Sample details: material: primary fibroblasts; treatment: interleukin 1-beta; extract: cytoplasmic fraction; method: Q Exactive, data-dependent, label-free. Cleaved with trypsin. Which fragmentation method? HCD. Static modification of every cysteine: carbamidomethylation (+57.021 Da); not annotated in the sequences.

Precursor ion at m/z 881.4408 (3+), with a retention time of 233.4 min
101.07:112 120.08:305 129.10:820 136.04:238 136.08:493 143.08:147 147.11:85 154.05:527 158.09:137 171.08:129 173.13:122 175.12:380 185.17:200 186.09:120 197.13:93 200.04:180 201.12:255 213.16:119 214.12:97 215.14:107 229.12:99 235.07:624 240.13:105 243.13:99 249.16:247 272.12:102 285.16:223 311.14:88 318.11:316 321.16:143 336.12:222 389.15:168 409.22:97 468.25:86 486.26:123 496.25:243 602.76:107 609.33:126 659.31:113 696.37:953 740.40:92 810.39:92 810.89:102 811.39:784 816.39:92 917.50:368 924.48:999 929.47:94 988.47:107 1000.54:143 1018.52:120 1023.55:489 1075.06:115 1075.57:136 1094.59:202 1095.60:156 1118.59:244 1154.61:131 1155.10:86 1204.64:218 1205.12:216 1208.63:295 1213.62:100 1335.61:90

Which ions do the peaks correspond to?
175.12 -> y1, 409.22 -> y3, 496.25 -> y4, 609.33 -> y5, 696.37 -> y6, 811.39 -> y7, 924.48 -> y8, 1023.55 -> y9, 1094.59 -> y10, 1208.63 -> y11, 917.50 -> y17++, 1018.52 -> y19++, 1075.06 -> y20++, 1118.59 -> y21++, 1204.64 -> y23++, 235.07 -> b2, 336.12 -> b3, 1335.61 -> b13, 810.39 -> b16++, 158.09 -> y1-NH3, 321.16 -> y2-NH3, 171.08 -> b2-CH4SO, 272.12 -> b3-CH4SO, 318.11 -> b3-H2O, 389.15 -> b4-H2O, 602.76 -> b12-H2O++, 659.31 -> b13-H2O++, 173.13 -> SL-CO internal, 185.17 -> LV-CO internal, 186.09 -> NA internal, 201.12 -> SL internal, 213.16 -> LV internal, 214.12 -> VN internal, 229.12 -> ID internal, 285.16 -> VNA internal, 136.08 -> immonium Y, 810.89 -> b16++ 13C

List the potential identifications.
SM[Oxidation]TASLSDARDALVNAVIDSLSAYR 0.99

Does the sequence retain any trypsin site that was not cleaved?
missed=1; after R10.

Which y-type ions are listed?
y1, y3, y4, y5, y6, y7, y8, y9, y10, y11, y17, y19, y20, y21 and y23.

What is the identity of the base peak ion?
You are looking at y8 at m/z 924.48, which corresponds to the last 8 residues (IDSLSAYR), charge 1+.

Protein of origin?
Protein transport protein Sec24A (SEC24A, O95486), residues 855 to 879.